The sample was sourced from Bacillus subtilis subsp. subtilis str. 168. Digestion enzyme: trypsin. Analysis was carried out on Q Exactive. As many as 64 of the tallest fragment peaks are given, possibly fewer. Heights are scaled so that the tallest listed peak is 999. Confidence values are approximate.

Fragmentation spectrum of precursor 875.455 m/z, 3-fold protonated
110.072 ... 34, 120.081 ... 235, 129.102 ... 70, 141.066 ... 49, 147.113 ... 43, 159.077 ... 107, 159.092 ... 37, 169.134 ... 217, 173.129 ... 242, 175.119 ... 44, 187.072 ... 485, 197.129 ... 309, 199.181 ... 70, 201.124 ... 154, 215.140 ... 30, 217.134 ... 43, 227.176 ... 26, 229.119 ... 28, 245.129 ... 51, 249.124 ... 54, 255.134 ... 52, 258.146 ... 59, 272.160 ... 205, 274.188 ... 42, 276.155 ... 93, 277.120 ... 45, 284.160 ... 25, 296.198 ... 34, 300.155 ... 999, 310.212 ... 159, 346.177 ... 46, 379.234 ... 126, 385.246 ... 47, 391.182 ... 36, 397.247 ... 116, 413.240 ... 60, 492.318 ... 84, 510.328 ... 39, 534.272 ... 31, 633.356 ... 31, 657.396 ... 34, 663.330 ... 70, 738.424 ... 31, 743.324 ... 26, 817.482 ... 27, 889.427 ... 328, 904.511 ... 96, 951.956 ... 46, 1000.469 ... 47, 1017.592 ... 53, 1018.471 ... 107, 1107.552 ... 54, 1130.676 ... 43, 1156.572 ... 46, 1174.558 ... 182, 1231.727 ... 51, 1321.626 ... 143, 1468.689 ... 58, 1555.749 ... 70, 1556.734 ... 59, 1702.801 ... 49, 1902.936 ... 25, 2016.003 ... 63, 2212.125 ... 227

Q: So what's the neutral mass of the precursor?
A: 2623.343 Da, where the mass equals 3 times (m/z − 1.00728).

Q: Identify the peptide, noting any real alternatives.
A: GEILPVISLFSFFGVEPEGSKDEK
Probability correct: 99%

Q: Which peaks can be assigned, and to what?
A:
147.113 → y1
276.155 → y2
391.182 → y3
663.330 → y6
889.427 → y8
1018.471 → y9
1174.558 → y11
1321.626 → y12
1468.689 → y13
1702.801 → y15
1902.936 → y17
951.956 → y17^2
2016.003 → y18
2212.125 → y20
187.072 → b2
300.155 → b3
413.240 → b4
129.102 → y1-18
258.146 → y2-18
1000.469 → y9-18
159.077 → a2
272.160 → a3
385.246 → a4
169.134 → internal PV-28
173.129 → internal IS-28
197.129 → internal PV
199.181 → internal IL-28
201.124 → internal IS
227.176 → internal IL
229.119 → internal VE
310.212 → internal LPV
397.247 → internal PVIS
510.328 → internal PVISL
657.396 → internal PVISLF
120.081 → imm(F)

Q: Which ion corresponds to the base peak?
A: You are looking at b3 at m/z 300.155, which corresponds to the first 3 residues (GEI), charge 1+.

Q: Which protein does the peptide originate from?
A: Chemotaxis protein CheV (cheV, P37599), residues 63 to 86.

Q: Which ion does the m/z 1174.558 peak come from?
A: m/z 1174.558 = y11; the last 11 residues (GVEPEGSKDEK), charge 1+.